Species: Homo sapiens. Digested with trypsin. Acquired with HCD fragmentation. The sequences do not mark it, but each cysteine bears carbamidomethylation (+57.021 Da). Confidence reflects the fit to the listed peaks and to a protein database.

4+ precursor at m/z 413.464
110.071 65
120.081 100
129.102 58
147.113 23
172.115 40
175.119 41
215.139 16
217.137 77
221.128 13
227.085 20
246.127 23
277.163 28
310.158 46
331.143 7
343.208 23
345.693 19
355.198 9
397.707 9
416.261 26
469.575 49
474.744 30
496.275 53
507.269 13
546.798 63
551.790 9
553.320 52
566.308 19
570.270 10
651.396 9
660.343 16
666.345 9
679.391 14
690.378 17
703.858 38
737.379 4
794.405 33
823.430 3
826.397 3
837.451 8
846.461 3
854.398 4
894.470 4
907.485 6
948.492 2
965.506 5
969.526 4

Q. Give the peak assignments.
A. y1 175.119, y3 416.261, y4 553.320, y4²⁺ 277.163, y5 690.378, y5²⁺ 345.693, y6 837.451, y7 965.506, y8²⁺ 660.343, y9²⁺ 703.858, y9³⁺ 469.575, y10³⁺ 507.269, y7-NH3²⁺ 474.744, a2 217.137, int. SK(bio)Q 570.270, immonium H 110.071, immonium F 120.081

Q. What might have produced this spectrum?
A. MISK(bio)QFHHQLR
Certainty: high

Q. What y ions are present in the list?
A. y1, y3, y4, y5, y6, y7, y8, y9 and y10.

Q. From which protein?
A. Eukaryotic translation initiation factor 3 subunit C-like protein (EIF3CL, B5ME19), residues 710 to 720 (not unique: other genes encoding it, 1).